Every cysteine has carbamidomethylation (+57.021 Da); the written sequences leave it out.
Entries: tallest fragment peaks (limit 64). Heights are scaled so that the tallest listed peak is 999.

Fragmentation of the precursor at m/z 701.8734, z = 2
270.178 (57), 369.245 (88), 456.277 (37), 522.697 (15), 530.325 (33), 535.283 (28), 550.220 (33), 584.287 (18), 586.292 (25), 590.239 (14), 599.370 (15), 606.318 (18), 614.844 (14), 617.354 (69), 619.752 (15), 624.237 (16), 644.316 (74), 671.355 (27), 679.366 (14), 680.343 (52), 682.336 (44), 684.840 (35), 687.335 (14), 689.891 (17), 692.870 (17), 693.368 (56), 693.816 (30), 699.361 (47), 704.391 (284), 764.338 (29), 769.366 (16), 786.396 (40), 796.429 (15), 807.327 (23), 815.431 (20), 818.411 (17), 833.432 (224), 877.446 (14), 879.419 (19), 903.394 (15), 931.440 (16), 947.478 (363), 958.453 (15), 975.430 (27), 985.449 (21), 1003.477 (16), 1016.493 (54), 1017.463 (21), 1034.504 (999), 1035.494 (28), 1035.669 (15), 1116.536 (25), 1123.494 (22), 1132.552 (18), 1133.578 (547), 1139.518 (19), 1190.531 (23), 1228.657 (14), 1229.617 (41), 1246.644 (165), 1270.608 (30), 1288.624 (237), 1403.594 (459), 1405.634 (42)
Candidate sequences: {"GVIVSNESSEIIR": "high, 99%"}
Molecular formula: C59H103N17O22
From protein: GST N-terminal domain-containing protein (PDIGIT_LOCUS15288, A0A9W4UU32)
Location: 181-193
Protein's organism: Periconia digitata
Annotated peaks: 270.178 b3, 369.245 b4, 456.277 b5, 530.325 y4, 617.354 y5, 682.336 b7-NH3, 692.870 precursor-H2O++, 693.368 precursor-NH3++, 699.361 b7, 704.391 y6, 769.366 b8-NH3, 786.396 b8, 815.431 y7-H2O, 833.432 y7, 947.478 y8, 985.449 b10-NH3, 1016.493 y9-H2O, 1017.463 y9-NH3, 1034.504 y9, 1116.536 y10-NH3, 1133.578 y10, 1228.657 b12, 1229.617 y11-NH3, 1246.644 y11

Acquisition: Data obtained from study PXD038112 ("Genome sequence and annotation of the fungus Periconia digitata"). The sample originates from Periconia digitata. Recorded for this sample: strain: Y3 (CNCM I-4278); material: mycelium. Digested with trypsin. Instrument of acquisition: timsTOF Pro.